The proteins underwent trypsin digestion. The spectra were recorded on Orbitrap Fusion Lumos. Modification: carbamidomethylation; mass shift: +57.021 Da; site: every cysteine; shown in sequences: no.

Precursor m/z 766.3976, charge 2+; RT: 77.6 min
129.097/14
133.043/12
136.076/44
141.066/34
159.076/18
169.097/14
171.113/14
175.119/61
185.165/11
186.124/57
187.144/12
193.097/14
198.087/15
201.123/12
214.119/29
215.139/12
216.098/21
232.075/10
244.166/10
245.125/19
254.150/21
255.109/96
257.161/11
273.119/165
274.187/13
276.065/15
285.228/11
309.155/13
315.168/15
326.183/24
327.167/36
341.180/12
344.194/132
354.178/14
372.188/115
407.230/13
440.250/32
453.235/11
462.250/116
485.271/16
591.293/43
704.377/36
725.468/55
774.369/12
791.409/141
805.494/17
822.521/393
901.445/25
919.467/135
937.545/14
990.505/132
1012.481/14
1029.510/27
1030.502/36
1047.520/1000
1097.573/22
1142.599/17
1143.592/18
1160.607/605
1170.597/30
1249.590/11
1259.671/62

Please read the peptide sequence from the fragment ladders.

The 2+ precursor ion, m/z 766.3976, has neutral mass 1530.781 Da.

Start at 19.018 (water plus a proton) and follow the y series from the C-terminus:
y1 175.119: +156.101 = R
y2 274.187: +99.068 = V
y4 462.250: +188.063 = maybe G + M, or S + T; order not shown
y5 591.293: +129.043 = E
y6 704.377: +113.084 = L/I
y7 791.409: +87.032 = S
y8 919.467: +128.058 = Q
y9 990.505: +71.038 = A
y10 1047.520: +57.015 = G
y11 1160.607: +113.087 = L/I
y12 1259.671: +99.064 = V
From the final y ion to the full peptide (MH+): 272.12 = an unresolved gap

The b series goes from the N-terminus, and its starting value is a proton (1.007):
b2 159.076: +158.069 = maybe A + S, or G + T; order not shown
b3 273.119: +114.043 = N
b4 372.188: +99.069 = V
b5 485.271: +113.083 = L/I

So far the sequence reads (158.069 Da)NVLGAQSLE(188.063 Da)VR, with masses in place of the unread parts. Each L may be isoleucine.

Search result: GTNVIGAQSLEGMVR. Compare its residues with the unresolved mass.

Gap 158.069 -> GT (158.069)
Gap 188.063 -> GM (188.062)
Calculated mass 1530.782 Da; observed 1530.781 Da.

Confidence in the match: 99%
Labelled peaks: 141.07 -> b2-18 | 159.08 -> b2 | 171.11 -> internal IG | 175.12 -> y1 | 186.12 -> internal NV-28 | 198.09 -> internal TN-18 | 201.12 -> internal SL | 214.12 -> internal NV | 216.10 -> internal TN | 245.13 -> a3 | 255.11 -> b3-18 | 257.16 -> y2-17 | 273.12 -> b3 | 274.19 -> y2 | 315.17 -> internal TNV | 344.19 -> a4 | 354.18 -> b4-18 | 372.19 -> b4 | 462.25 -> y4 | 485.27 -> b5 | 591.29 -> y5 | 704.38 -> y6 | 791.41 -> y7 | 919.47 -> y8 | 990.51 -> y9 | 1029.51 -> y10-18 | 1030.50 -> y10-17 | 1047.52 -> y10 | 1142.60 -> y11-18 | 1143.59 -> y11-17 | 1160.61 -> y11 | 1259.67 -> y12